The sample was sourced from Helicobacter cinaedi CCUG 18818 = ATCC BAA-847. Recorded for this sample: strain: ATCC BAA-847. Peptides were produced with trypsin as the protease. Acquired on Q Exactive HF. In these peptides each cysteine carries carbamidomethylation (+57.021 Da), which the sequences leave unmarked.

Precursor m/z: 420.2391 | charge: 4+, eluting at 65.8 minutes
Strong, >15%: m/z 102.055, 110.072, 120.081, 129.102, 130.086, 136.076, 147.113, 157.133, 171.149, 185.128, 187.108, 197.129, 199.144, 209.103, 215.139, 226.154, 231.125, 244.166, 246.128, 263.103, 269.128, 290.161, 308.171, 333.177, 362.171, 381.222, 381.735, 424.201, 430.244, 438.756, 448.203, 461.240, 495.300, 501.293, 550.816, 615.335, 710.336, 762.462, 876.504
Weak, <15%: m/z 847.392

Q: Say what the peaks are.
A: y1 +K 147.113, y2 +P 244.166, y3 +H 381.222, y7 762.462, y7++ 381.735, y8 +N 876.504, y8++ 438.756, y9++ +L 495.300, b2 +VV 199.144, b4 +FD 461.240, y1-H2O 129.102, y1-NH3 130.086, y2-H2O 226.154, y8-NH3++ 430.244, y10-H2O++ 550.816, a2 171.149, int. PV 197.129, int. FD 263.103, int. VFD 362.171, imm E 102.055, imm H 110.072, imm F 120.081

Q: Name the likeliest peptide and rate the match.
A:
1) VVFDVELNGPVKHPK (0.99)

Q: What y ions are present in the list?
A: y1, y2, y3, y7, y8 and y9.

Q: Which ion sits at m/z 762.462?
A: That's y7 at m/z 762.462, in other words the last 7 residues (GPVKHPK), charge 1+.